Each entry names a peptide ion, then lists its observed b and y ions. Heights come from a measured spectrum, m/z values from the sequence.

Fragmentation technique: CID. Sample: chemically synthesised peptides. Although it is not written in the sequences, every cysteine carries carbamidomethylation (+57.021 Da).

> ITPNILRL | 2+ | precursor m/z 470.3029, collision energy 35
<pre>
• {215.139, 140} [b2]
• {288.203, 10} [y2]
• {363.237, 999} [y6^2+]
• {401.287, 30} [y3]
• {404.756, 90} [b7^2+]
• {413.761, 30} [y7^2+]
• {539.319, 10} [b5]
• {725.467, 370} [y6]
</pre>

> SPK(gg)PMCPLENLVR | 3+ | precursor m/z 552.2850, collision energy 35
<pre>
• {175.119, 30} [y1]
• {185.092, 30} [b2]
• {262.645, 150} [b4^2+]
• {274.187, 90} [y2]
• {315.682, 30} [y5^2+]
• {328.165, 100} [b5^2+]
• {387.271, 80} [y3]
• {408.181, 759} [b6^2+]
• {420.751, 999} [y7^2+]
• {427.230, 150} [b3]
• {456.707, 110} [b7^2+]
• {501.314, 440} [y4]
• {513.249, 490} [b8^2+]
• {524.283, 160} [b4]
• {577.770, 300} [b9^2+]
• {614.812, 330} [y10^2+]
• {630.357, 519} [y5]
• {634.792, 70} [b10^2+]
• {655.323, 140} [b5]
• {691.334, 160} [b11^2+]
• {735.881, 70} [y11^2+]
• {740.868, 100} [b12^2+]
• {743.441, 140} [y6]
• {784.408, 40} [y12^2+]
• {815.354, 310} [b6]
• {840.494, 619} [y7]
• {1025.491, 20} [b8]
• {1268.576, 20} [b10]
</pre>

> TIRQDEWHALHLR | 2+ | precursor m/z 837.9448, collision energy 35
<pre>
• {371.240, 151} [b3]
• {425.262, 151} [y3]
• {465.227, 61} [b7^2+]
• {466.764, 30} [y7^2+]
• {499.299, 91} [b4]
• {531.286, 30} [y8^2+]
• {533.757, 61} [b8^2+]
• {538.346, 182} [y4]
• {569.275, 91} [b9^2+]
• {609.383, 212} [y5]
• {614.326, 999} [b5]
• {625.817, 61} [b10^2+]
• {652.828, 91} [y10^2+]
• {694.347, 182} [b11^2+]
• {730.879, 242} [y11^2+]
• {743.368, 303} [b6]
• {746.442, 242} [y6]
• {750.889, 303} [b12^2+]
• {787.421, 212} [y12^2+]
• {929.448, 61} [b7]
• {932.521, 394} [y7]
• {1061.564, 787} [y8]
• {1066.506, 91} [b8]
• {1137.544, 91} [b9]
• {1176.591, 121} [y9]
• {1250.628, 121} [b10]
• {1304.649, 91} [y10]
• {1387.687, 61} [b11]
• {1500.771, 182} [b12]
</pre>

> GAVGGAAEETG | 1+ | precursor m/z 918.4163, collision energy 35
<pre>
• {413.214, 90} [b6]
• {435.172, 10} [y4]
• {484.251, 140} [b7]
• {577.246, 40} [y6]
• {613.294, 340} [b8]
• {691.289, 310} [y8]
• {742.337, 699} [b9]
• {790.358, 190} [y9]
• {843.384, 999} [b10]
• {861.395, 30} [y10]
</pre>

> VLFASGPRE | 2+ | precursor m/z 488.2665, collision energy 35
<pre>
• {213.160, 340} [b2]
• {360.228, 170} [b3]
• {382.190, 280} [y7^2+]
• {401.214, 130} [y3]
• {414.740, 40} [b8^2+]
• {431.265, 230} [b4]
• {438.732, 40} [y8^2+]
• {458.236, 390} [y4]
• {518.297, 140} [b5]
• {545.268, 410} [y5]
• {575.319, 60} [b6]
• {616.305, 300} [y6]
• {763.373, 999} [y7]
• {828.473, 40} [b8]
• {876.457, 20} [y8]
</pre>

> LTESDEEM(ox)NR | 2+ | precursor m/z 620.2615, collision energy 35
<pre>
• {215.139, 250} [b2]
• {289.162, 200} [y2]
• {344.182, 130} [b3]
• {347.645, 10} [y5^2+]
• {405.158, 20} [y6^2+]
• {431.214, 100} [b4]
• {436.197, 390} [y3]
• {448.674, 50} [y7^2+]
• {513.196, 509} [y8^2+]
• {546.241, 380} [b5]
• {563.719, 480} [y9^2+]
• {565.240, 450} [y4]
• {675.283, 30} [b6]
• {694.282, 420} [y5]
• {804.326, 60} [b7]
• {809.309, 410} [y6]
• {896.341, 999} [y7]
• {951.361, 60} [b8]
• {1025.384, 759} [y8]
• {1065.404, 60} [b9]
• {1126.432, 50} [y9]
</pre>

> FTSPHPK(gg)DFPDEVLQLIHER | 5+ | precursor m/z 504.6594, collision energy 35
<pre>
• {185.440, 20} [y4^3+]
• {221.114, 70} [y3^2+]
• {249.123, 60} [b2]
• {277.656, 10} [y4^2+]
• {285.637, 20} [b5^2+]
• {303.515, 20} [y7^3+]
• {304.162, 50} [y2]
• {334.164, 30} [b6^2+]
• {336.538, 70} [y8^3+]
• {342.166, 20} [b8^3+]
• {391.189, 30} [b9^3+]
• {398.227, 120} [y6^2+]
• {417.895, 30} [y10^3+]
• {423.540, 50} [b10^3+]
• {433.208, 10} [b4]
• {441.220, 70} [y3]
• {450.245, 200} [y11^3+]
• {454.769, 999} [y7^2+]
• {461.882, 220} [b11^3+]
• {537.611, 70} [y13^3+]
• {554.305, 60} [y4]
• {568.825, 889} [y9^2+]
• {586.280, 50} [b9^2+]
• {618.323, 10} [y14^3+]
• {626.338, 120} [y10^2+]
• {634.807, 10} [b10^2+]
• {650.674, 60} [y15^3+]
• {655.995, 20} [b16^3+]
• {667.320, 70} [b6]
• {674.865, 50} [y11^2+]
• {692.320, 50} [b11^2+]
• {693.690, 10} [b17^3+]
• {696.360, 20} [y16^3+]
• {728.711, 60} [y17^3+]
• {739.376, 20} [b18^3+]
• {748.399, 30} [y12^2+]
• {756.841, 140} [b12^2+]
• {757.722, 180} [y18^3+]
• {795.447, 30} [y6]
• {806.376, 50} [b13^2+]
</pre>

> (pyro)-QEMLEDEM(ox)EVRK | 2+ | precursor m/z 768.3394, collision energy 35
<pre>
• {303.214, 250} [y2]
• {372.122, 779} [b3]
• {402.282, 460} [y3]
• {461.719, 70} [y7^2+]
• {485.206, 539} [b4]
• {526.240, 160} [y8^2+]
• {531.325, 350} [y4]
• {582.782, 400} [y9^2+]
• {614.249, 330} [b5]
• {648.302, 619} [y10^2+]
• {678.360, 529} [y5]
• {695.287, 10} [b11^2+]
• {712.823, 80} [y11^2+]
• {729.276, 150} [b6]
• {807.403, 829} [y6]
• {858.319, 370} [b7]
• {922.430, 889} [y7]
• {1005.354, 40} [b8]
• {1051.472, 999} [y8]
• {1134.397, 200} [b9]
• {1164.557, 20} [y9]
• {1389.566, 450} [b11]
</pre>

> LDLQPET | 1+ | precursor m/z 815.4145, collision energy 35
<pre>
• {342.202, 150} [b3]
• {346.161, 999} [y3]
• {470.261, 849} [b4]
• {474.219, 60} [y4]
• {567.314, 70} [b5]
• {587.304, 50} [y5]
• {696.356, 649} [b6]
</pre>

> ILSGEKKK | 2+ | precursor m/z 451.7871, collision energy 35
<pre>
• {147.113, 120} [y1]
• {275.208, 70} [y2]
• {371.229, 80} [b4]
• {378.734, 10} [b7^2+]
• {395.245, 999} [y7^2+]
• {532.345, 679} [y4]
• {628.366, 50} [b6]
• {756.461, 160} [b7]
• {789.483, 290} [y7]
</pre>